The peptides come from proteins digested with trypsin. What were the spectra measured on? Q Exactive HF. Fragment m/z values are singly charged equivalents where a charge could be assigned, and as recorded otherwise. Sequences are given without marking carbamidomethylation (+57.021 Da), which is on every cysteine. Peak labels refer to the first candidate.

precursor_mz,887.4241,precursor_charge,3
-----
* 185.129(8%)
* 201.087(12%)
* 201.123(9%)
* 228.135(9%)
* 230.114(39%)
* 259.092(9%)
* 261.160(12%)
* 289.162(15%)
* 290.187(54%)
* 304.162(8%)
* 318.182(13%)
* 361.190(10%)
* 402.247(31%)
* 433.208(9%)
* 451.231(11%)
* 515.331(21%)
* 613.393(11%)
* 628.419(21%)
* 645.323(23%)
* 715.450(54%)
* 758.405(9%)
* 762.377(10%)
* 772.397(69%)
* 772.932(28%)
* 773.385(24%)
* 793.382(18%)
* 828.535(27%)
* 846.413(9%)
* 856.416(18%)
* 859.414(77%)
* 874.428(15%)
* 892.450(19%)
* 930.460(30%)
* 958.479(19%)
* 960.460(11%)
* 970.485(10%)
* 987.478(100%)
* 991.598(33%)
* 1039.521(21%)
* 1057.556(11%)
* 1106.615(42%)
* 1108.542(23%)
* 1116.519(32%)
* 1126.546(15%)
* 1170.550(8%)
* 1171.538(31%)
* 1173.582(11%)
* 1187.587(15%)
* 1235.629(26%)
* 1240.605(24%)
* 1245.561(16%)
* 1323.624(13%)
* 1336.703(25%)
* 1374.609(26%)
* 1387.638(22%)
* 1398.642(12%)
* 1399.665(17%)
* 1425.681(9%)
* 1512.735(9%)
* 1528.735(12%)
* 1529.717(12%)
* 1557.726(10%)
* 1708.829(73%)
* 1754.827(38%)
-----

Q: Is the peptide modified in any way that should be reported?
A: No, none.

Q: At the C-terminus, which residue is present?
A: Arginine, symbol R.

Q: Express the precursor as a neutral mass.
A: 2659.250 Da, obtained as 3 × (m/z − 1.00728).

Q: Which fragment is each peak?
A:
230.114 → b2
304.162 → y2
433.208 → y3
645.323 → internal PVTFAE
772.397 → y6
856.416 → b8-H2O
859.414 → y7
874.428 → b8
930.460 → y8
970.485 → b9-NH3
987.478 → y9
1116.519 → y10
1170.550 → b11-NH3
1187.587 → b11
1245.561 → y11
1374.609 → y12

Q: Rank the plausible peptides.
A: TQPVTFAEIAEVEEEGASPLEEER (confident, 99%)

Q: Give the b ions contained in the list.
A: b2, b8 and b11.

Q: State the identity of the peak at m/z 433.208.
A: The m/z 433.208 peak is y3, meaning the last 3 residues (EER), charge 1+.

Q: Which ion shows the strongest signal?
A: The peak at m/z 987.478 is assigned to y9, which represents the last 9 residues (GASPLEEER), charge 1+.